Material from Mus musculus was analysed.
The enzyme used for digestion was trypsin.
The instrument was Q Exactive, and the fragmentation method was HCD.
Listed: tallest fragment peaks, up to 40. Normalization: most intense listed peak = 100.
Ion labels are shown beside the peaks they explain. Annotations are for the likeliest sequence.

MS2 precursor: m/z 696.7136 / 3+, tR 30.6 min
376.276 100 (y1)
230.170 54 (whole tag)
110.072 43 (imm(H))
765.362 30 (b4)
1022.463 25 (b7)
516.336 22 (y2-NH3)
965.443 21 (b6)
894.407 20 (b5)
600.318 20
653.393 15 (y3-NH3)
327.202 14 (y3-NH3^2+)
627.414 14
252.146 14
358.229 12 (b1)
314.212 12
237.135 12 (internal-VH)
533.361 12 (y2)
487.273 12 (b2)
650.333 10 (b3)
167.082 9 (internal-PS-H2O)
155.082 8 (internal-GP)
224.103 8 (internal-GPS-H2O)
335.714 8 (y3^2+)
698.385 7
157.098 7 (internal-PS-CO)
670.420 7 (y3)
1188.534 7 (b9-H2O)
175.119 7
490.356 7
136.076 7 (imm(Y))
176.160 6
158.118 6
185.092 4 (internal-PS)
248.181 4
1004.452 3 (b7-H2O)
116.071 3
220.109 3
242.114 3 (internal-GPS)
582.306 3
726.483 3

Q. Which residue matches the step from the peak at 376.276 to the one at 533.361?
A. The distance between the peaks is 157.085, which fits the residue mass of arginine (R) with citrullination, 157.085.

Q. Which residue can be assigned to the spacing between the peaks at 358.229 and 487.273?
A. The interval measures 129.044 and matches glutamate (E), residue mass 129.043.

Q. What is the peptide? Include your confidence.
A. {"(+229.16)-QEYDEAGPSIVHR(+0.98)K(+229.16)": "strong"}

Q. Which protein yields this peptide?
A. Actin, alpha skeletal muscle (Acta1, P68134), residues 362 to 375 (shared; other genes: 2).